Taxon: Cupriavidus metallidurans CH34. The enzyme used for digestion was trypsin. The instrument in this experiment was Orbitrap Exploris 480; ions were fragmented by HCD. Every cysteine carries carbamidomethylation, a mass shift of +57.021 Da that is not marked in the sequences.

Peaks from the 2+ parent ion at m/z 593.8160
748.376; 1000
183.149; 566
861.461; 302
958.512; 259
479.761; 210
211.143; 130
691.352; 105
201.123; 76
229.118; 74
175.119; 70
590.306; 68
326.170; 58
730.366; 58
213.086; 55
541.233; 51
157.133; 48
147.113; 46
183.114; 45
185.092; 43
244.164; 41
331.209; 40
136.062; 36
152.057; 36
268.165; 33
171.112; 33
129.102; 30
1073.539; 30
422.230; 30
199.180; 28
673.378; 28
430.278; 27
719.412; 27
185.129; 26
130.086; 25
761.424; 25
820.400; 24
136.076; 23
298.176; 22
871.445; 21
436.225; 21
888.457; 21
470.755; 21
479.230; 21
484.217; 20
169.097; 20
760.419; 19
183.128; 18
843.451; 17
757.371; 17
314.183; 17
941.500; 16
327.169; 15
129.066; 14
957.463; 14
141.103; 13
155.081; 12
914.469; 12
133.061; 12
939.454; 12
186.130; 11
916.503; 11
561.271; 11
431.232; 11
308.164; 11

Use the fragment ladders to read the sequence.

With a charge of 2+, the precursor at m/z 593.8160 amounts to 1185.617 Da as a neutral molecule.

With water plus a proton (19.018) as the starting point, the y ladder from the C-terminus reads:
y1 175.119: +156.101 = R
y(n) 331.209: +156.090 = a gap that could be R, or G + V
y(n) 430.278: +99.069 = V
y(n) 590.306: +160.028 = C(+57.02)
y(n) 691.352: +101.046 = T
y(n) 748.376: +57.024 = G
y(n) 861.461: +113.085 = L/I
y(n) 958.512: +97.051 = P
y(n) 1073.539: +115.027 = D
MH+ exceeds the last y ion by 113.09, corresponding to L/I

The b-ion series, read from the N-terminus, with a start of 1.007 (one proton):
b2 229.118: +228.111 = a gap that could be D + L/I, or E + V, or M + P
b3 326.170: +97.052 = P

Putting the steps together: LDPLGTCV{156.090}R. This is not a full sequence. Leu and Ile weigh the same, so both are written L.

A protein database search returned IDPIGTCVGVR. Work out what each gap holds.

The gap of 156.090 is GV, calculated 156.090.
Calculated mass 1185.618 Da; observed 1185.617 Da.

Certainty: 99%
Annotation: internal IG (171.112), y_1 (175.119), internal PI-CO (183.149), internal DP-CO (185.092), a_2 (201.123), internal PI (211.143), internal DP (213.086), b_2 (229.118), internal PIG (268.165), a_3 (298.176), b_3-H2O (308.164), y_3-NH3 (314.183), b_3 (326.170), y_3 (331.209), y_8-H2O²⁺ (422.230), y_4 (430.278), y_8²⁺ (431.232), y_9-H2O²⁺ (470.755), y_9²⁺ (479.761), y_5 (590.306), y_6 (691.352), y_7-H2O (730.366), y_7 (748.376), y_8-H2O (843.451), y_8 (861.461), y_9 (958.512), y_10 (1073.539)